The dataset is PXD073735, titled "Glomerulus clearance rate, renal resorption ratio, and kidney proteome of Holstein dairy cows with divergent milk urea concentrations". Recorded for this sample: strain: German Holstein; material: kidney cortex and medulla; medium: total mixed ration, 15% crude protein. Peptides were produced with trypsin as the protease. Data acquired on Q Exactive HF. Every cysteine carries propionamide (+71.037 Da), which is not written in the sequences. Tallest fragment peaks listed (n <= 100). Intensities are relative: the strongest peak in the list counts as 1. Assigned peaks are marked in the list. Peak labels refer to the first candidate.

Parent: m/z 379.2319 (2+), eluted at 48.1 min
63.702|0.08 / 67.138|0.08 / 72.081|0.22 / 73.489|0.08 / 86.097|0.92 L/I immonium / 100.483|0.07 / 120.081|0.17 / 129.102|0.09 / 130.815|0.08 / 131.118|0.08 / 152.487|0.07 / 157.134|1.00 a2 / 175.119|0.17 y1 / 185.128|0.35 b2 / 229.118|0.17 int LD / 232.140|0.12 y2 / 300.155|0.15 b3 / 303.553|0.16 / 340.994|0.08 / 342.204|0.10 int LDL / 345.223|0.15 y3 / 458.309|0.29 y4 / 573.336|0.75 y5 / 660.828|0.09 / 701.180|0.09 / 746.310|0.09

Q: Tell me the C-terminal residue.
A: Arginine, written R.

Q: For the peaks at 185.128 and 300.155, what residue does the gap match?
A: The gap is 115.027, which matches aspartate (D), residue mass 115.027.

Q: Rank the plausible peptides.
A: ALDLLGR
Confidence: 0.95